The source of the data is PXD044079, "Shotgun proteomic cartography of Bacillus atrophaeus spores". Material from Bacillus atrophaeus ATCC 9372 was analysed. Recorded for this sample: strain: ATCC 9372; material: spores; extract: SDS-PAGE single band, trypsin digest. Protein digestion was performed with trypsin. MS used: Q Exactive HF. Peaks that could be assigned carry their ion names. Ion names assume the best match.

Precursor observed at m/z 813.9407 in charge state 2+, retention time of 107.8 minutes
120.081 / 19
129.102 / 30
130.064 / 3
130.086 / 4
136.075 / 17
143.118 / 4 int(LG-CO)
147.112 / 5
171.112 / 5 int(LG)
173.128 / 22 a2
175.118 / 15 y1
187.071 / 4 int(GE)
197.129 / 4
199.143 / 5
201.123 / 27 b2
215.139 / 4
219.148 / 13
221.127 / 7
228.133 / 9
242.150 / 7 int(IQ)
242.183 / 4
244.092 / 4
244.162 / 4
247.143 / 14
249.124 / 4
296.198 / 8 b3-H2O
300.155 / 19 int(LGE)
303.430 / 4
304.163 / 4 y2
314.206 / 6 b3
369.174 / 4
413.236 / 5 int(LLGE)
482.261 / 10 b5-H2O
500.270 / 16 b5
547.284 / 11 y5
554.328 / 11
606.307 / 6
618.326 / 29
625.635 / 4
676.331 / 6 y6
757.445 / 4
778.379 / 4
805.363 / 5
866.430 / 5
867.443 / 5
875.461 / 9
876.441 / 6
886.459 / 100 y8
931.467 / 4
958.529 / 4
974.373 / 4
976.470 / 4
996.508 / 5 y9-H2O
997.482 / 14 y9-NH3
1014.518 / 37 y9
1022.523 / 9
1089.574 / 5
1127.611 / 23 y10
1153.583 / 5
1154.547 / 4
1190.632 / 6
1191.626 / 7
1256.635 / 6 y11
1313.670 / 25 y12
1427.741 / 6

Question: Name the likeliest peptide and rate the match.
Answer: SLLGEIQPLEGSVER, near certain

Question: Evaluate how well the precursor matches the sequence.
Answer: The calculated m/z is 813.9385, so the error is +2.7 ppm.

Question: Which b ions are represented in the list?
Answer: b2, b3 and b5.

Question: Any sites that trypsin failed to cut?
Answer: No.